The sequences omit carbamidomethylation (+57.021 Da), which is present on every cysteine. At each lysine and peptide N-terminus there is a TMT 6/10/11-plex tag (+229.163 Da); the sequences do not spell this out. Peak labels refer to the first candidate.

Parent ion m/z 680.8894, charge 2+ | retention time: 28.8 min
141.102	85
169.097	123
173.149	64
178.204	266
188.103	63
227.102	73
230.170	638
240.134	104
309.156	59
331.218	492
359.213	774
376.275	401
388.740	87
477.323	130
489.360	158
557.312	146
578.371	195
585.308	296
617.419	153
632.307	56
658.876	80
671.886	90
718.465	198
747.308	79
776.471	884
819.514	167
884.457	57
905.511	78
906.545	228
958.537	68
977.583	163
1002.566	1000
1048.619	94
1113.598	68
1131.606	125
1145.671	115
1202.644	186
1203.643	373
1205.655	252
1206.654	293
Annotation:
376.275: y1
477.323: y2
578.371: y3
776.471: y5
388.740: y5²⁺
905.511: y6
1002.566: y7
359.213: b1
585.308: b3
884.457: b6
331.218: a1
557.312: a3
671.886: precursor-H2O²⁺
227.102: internal-PE
230.170: tag ion
Putative peptide: EPEPTTTK - almost certain
Modified residues: only the fixed ones | Calculated mass: 1359.7651 Da | Precursor error: -0.7 ppm | Protein's organism: Mus musculus

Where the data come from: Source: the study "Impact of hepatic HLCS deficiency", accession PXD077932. Sample from Mus musculus. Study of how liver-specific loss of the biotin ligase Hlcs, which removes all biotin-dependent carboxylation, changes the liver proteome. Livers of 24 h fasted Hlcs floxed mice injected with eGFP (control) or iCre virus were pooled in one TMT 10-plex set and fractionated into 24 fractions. Recorded for this sample: run type: fraction series; material: liver; genotype: Hlcs floxed; time: 24 h fasted; tmt mix: eGFP-injected control and iCre-injected Hlcs liver knockout; fraction: 24. Protease for the digest: trypsin. Fragmentation was carried out by HCD, with Orbitrap Fusion Lumos as the instrument.